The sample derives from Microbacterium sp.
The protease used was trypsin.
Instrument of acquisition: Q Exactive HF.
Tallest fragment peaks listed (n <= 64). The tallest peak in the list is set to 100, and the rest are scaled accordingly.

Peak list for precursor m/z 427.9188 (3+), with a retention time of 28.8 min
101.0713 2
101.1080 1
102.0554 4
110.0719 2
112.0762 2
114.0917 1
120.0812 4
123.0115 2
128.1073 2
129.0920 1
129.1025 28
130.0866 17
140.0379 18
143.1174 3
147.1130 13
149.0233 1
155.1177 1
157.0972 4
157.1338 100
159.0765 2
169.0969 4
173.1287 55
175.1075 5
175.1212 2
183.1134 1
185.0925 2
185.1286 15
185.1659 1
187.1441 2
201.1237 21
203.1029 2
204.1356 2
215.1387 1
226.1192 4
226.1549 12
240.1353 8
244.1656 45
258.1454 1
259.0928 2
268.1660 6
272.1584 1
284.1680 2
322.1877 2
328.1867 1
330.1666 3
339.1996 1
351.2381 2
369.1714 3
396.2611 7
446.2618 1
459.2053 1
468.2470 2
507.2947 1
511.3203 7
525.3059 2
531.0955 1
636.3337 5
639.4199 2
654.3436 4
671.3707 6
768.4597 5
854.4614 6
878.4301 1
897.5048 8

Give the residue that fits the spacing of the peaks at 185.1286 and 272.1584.
The step is 87.0298; serine (S) has residue mass 87.0320 and matches it.

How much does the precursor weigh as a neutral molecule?
From (m/z − 1.00728) × 3 we get 1280.735 Da.

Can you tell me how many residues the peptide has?
Number of residues: 12.

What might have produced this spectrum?
AISLEEKPAVPK (99%)

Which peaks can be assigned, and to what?
101.1080 immonium K
102.0554 immonium E
129.1025 y1-H2O
130.0866 y1-NH3
147.1130 y1
157.1338 a2
169.0969 int PA
173.1287 int IS-CO
183.1134 int IS-H2O
185.1286 b2
201.1237 int IS
226.1549 y2-H2O
240.1353 int EK-H2O
244.1656 y2
258.1454 int EK
259.0928 int EE
268.1660 int PAV
272.1584 b3
330.1666 int SLE
396.2611 y4-H2O
459.2053 int SLEE
511.3203 y5
639.4199 y6
768.4597 y7
897.5048 y8

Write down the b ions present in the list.
b2 and b3.

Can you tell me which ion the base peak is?
m/z 157.1338 is due to a2, that is, the first 2 residues (AI), charge 1+, minus CO.

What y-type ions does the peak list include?
y1, y2, y5, y6, y7 and y8.

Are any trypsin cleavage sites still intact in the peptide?
No missed cleavages.